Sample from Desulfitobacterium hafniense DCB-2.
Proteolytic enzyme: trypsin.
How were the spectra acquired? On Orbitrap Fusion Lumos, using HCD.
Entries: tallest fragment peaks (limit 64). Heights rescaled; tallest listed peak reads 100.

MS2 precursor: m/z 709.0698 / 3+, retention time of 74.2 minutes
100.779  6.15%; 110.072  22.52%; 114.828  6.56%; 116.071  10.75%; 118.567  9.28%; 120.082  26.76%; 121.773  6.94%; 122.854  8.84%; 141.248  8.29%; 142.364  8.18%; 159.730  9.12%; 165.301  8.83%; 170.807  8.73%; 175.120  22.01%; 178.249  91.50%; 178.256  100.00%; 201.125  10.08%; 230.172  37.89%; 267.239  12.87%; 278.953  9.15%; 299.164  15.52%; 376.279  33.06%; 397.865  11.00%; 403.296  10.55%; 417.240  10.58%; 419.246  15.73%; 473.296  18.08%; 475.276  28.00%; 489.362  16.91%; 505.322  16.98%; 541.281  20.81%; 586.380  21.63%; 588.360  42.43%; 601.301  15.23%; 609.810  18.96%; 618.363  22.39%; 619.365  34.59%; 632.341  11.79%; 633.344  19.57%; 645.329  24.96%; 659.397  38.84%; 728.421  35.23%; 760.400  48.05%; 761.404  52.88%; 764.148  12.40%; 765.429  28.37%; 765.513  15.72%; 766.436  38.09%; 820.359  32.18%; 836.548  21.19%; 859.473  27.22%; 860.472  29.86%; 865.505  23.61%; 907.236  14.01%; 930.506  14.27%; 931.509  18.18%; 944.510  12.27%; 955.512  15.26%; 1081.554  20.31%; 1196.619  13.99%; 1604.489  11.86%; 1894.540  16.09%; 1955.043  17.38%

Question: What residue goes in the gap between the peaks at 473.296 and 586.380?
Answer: Delta = 113.084; match: leucine or isoleucine (L/I) (residue mass 113.084).

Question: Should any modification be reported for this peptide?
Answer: Yes. The peptide carries the following: a TMT 6/10/11-plex tag on the N-terminus and a TMT 6/10/11-plex tag on K15.

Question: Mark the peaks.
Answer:
y1: 376.279
y2: 489.362
y4: 765.513
y5: 836.548
b3: 473.296
b4: 586.380
b6++: 419.246
b8: 1081.554
b8++: 541.281
b9++: 609.810
b10++: 645.329
y11-H2O++: 761.404
b9-NH3++: 601.301
H immonium: 110.072
cleaved tag: 230.172

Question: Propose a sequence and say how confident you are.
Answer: (+229.16)-GVSIHNEDHAALYIK(+229.16), confident, 99%
Looks chimeric with: (+229.16)-SNTTQVANGC(+57.02)VFNEK(+229.16), charge 3, m/z 709.71; its peaks: y2 505.322, y3 619.365, b4 633.344, y4 766.436, b6 860.472, y5 865.505, b7 931.509